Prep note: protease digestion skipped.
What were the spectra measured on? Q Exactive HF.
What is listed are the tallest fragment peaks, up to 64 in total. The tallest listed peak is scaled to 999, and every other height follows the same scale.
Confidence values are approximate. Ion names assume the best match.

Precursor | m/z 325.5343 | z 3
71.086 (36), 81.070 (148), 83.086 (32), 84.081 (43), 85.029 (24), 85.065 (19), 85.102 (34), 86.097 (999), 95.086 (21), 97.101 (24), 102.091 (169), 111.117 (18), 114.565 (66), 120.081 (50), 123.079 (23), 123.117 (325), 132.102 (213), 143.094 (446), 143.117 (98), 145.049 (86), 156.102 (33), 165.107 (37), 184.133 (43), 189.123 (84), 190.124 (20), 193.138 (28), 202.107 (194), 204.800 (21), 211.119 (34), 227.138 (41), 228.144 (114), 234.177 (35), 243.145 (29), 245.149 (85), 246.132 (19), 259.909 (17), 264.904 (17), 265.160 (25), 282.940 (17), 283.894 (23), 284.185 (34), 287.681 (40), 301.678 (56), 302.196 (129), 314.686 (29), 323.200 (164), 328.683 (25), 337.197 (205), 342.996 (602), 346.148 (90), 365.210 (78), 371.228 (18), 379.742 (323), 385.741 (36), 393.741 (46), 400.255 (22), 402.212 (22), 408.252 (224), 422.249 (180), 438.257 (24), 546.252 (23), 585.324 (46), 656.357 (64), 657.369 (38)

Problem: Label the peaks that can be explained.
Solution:
imm(L/I): 86.097
y1: 132.102
b6(2+): 337.197
b8(2+): 422.249
b2: 228.144
y2: 189.123
b6-NH3: 656.357
b5(2+): 301.678
imm(F): 120.081
b7(2+): 393.741
b5-NH3: 585.324
b2-NH3: 211.119
b6-NH3(2+): 328.683
b4-NH3: 438.257

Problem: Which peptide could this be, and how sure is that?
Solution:
  ARARFALGL: near certain

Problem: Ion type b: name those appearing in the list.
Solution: b2, b5, b6, b7 and b8.

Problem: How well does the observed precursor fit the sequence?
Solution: The calculated m/z is 325.5347, so the error is -1.1 ppm.

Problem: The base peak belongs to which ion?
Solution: The ion imm(L/I) accounts for m/z 86.097: the immonium ion of leucine or isoleucine.

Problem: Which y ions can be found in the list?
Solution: y1 and y2.